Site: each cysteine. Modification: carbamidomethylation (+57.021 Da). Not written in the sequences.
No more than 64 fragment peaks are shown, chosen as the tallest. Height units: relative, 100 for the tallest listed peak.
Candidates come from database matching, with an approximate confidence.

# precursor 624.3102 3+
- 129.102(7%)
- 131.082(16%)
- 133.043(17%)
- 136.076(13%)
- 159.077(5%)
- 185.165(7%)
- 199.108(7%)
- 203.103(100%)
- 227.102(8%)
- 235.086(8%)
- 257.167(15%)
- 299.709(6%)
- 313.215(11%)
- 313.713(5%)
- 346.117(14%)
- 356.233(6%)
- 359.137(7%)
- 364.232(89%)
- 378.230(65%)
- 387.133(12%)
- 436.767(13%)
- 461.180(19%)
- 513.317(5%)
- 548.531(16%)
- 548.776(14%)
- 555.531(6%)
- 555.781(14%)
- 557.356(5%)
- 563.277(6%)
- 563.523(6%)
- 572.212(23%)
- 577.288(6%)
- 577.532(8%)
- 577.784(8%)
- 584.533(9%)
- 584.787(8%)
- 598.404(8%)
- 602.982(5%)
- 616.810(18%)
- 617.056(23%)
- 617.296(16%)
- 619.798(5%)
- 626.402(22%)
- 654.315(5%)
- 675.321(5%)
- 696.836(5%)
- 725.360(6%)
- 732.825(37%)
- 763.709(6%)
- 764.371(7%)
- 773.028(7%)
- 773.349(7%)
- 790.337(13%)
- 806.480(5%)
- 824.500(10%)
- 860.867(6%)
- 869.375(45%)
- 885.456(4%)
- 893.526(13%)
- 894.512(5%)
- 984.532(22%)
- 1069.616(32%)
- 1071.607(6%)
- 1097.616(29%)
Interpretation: VLGRSLPTCLPECGQPS (confidence 0.90)
Explained intensity: 32%
Cleavages seen: 6 of 16
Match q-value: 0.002
Observed mass: 1869.909 Da
Order taken from the database: V1-S5, P7-T8, P11-Q15, P16-S17
Fragment ions: 133.043 = Imm-C(cam); 185.165 = a2; 203.103 = y2; 346.117 = internal-CGQ; 359.137 = internal-PTC; 387.133 = internal-PEC; 513.317 = b5; 572.212 = internal-PECGQ; 598.404 = a6; 626.402 = b6; 824.500 = b8; 984.532 = b9; 1069.616 = a10; 1097.616 = b10

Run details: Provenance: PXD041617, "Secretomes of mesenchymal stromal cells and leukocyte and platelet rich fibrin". The origin of the sample is Homo sapiens. Sample details: material: L-PRF conditioned medium; extract: conditioned medium, 3 kDa ultrafiltration. Digestion protease: trypsin. How were the spectra acquired? On LTQ Orbitrap Elite, using HCD.